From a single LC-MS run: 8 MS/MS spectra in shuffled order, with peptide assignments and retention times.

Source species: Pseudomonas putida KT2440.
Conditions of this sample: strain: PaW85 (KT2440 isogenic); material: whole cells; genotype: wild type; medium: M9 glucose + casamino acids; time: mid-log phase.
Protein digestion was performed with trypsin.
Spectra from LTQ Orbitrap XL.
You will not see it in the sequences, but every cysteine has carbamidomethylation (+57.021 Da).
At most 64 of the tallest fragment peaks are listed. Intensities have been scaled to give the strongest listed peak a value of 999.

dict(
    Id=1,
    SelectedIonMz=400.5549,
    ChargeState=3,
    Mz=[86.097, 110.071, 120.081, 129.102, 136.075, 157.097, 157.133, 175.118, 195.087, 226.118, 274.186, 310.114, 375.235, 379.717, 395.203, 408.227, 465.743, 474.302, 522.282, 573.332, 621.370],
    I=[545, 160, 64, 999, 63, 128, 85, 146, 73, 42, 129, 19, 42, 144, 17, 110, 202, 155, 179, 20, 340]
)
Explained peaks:
y1 +R: 175.118
y3 +LS: 375.235
y4 +V: 474.302
y5 +F: 621.370
y6++ +H: 379.717
y7++ +G: 408.227
y8++ +D: 465.743
y9++ +L: 522.282
b2 +GV: 157.097
a2: 129.102
internal GH: 195.087
internal DGH: 310.114
immonium L/I: 86.097
immonium H: 110.071
immonium F: 120.081
Possible peptides: {"GVLDGHFVLSR": "99%"}
Eluted at 134.4 min

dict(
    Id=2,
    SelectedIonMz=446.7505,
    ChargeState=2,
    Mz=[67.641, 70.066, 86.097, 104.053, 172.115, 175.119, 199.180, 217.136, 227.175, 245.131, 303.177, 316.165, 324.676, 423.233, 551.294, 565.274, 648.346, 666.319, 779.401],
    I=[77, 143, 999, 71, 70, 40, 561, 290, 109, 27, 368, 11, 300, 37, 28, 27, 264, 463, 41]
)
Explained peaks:
y1 +R: 175.119
y2 +Q: 303.177
y4 +FD: 565.274
y5 +T: 666.319
y6 +I: 779.401
b2 +II: 227.175
a2: 199.180
immonium L/I: 86.097
Possible peptides: {"IITFDQR": "90%"}
Eluted at 90.0 min

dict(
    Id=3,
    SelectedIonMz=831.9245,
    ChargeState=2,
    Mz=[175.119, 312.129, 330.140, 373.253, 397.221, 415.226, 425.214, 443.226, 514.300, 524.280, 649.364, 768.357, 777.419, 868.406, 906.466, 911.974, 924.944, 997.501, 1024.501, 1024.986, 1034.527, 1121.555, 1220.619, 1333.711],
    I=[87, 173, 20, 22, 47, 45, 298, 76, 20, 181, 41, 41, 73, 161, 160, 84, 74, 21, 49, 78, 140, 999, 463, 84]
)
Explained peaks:
y1 +R: 175.119
y3 +VV: 373.253
y5 +FE: 649.364
y6 +Q: 777.419
y7 +E: 906.466
y8 +Q: 1034.527
y9 +S: 1121.555
y10 +V: 1220.619
y11 +L: 1333.711
b5: 330.140
b6 +L: 443.226
b5-H2O: 312.129
b6-H2O: 425.214
b7-H2O: 524.280
b10-H2O: 868.406
a6: 415.226
Possible peptides: {"GGGGTLVSQEQFEVVR": "99%"}
Eluted at 132.9 min

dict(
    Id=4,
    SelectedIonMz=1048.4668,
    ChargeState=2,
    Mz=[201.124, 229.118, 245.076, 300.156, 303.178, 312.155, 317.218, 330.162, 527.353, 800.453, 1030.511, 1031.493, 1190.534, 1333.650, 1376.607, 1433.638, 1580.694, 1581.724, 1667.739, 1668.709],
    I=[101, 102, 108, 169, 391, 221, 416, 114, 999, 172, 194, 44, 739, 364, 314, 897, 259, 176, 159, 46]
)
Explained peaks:
y3 +GLK: 317.218
y5 +PI: 527.353
y8 +SGE: 800.453
y10 +DD: 1030.511
y11 +C: 1190.534
y12 +W: 1376.607
y13 +G: 1433.638
y14 +F: 1580.694
y15 +S: 1667.739
b3 +IAD: 300.156
internal DE: 245.076
Possible peptides: {"IADESFGWCDDSGEPIGLK": "99%"}
Eluted at 172.7 min

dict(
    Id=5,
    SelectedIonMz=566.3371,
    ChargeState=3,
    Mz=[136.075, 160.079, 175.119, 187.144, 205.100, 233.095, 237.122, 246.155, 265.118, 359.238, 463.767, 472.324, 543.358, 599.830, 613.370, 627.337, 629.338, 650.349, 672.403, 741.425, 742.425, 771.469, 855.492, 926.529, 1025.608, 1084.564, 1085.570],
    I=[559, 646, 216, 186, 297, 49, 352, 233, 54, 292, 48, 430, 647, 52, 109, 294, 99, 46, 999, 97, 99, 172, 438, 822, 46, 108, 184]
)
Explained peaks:
y1 +R: 175.119
y2 +A: 246.155
y3 +L: 359.238
y4 +L: 472.324
y5 +A: 543.358
y6 +E: 672.403
y7 +V: 771.469
b5: 613.370
b7 +LE: 855.492
b8 +A: 926.529
b8++: 463.767
b9 +V: 1025.608
a2: 187.144
Possible peptides: {"TLRLELEAVEALLAR": "99%"}
Eluted at 246.4 min

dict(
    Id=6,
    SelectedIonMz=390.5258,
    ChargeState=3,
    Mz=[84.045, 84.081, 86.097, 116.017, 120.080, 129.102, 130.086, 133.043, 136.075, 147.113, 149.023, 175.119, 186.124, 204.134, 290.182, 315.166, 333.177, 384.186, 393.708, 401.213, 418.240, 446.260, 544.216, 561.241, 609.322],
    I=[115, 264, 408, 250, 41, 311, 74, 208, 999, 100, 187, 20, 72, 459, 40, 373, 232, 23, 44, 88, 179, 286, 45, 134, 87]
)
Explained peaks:
y1 +K: 147.113
y2 +G: 204.134
y3 +E: 333.177
y4 +I: 446.260
y5 +Y: 609.322
b2 +KG: 186.124
b4 +SQ: 401.213
b5 +C: 561.241
y1-H2O: 129.102
y1-NH3: 130.086
y3-H2O: 315.166
b4-NH3: 384.186
b5-NH3: 544.216
immonium E-H2O: 84.045
immonium K-NH3: 84.081
immonium L/I: 86.097
immonium C(cam): 133.043
immonium Y: 136.075
Possible peptides: {"KGSQCYIEGK": "99%"}
Eluted at 37.8 min

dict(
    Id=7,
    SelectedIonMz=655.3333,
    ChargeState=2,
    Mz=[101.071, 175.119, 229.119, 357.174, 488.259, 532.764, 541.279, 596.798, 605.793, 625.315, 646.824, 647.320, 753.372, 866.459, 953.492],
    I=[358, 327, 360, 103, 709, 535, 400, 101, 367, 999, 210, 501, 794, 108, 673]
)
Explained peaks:
y1 +R: 175.119
y4 +GQQ: 488.259
y5 +H: 625.315
y6 +Q: 753.372
y7 +I: 866.459
y8 +S: 953.492
y9++ +Q: 541.279
y10++ +E: 605.793
b2 +VE: 229.119
b3 +Q: 357.174
y9-NH3++: 532.764
y10-H2O++: 596.798
parent-NH3++: 646.824
immonium Q: 101.071
Possible peptides: {"VEQSIQHGQQR": "99%"}
Eluted at 27.9 min

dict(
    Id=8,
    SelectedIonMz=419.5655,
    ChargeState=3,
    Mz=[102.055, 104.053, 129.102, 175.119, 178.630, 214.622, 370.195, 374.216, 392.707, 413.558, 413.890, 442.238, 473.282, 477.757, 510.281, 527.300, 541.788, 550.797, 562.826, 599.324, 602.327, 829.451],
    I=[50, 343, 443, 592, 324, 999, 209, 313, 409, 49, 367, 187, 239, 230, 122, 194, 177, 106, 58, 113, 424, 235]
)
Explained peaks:
y1 +R: 175.119
y3 +AQ: 374.216
y4 +V: 473.282
y5 +E: 602.327
y7 +VQ: 829.451
y9++ +RD: 550.797
b3++ +RRD: 214.622
b4 +V: 527.300
b6++ +QE: 392.707
b7++ +V: 442.238
b8++ +A: 477.757
b9++ +Q: 541.788
b4-NH3: 510.281
parent-H2O+++: 413.558
parent-NH3+++: 413.890
immonium E: 102.055
Possible peptides: {"RRDVQEVAQR": "99%"}
Eluted at 30.3 min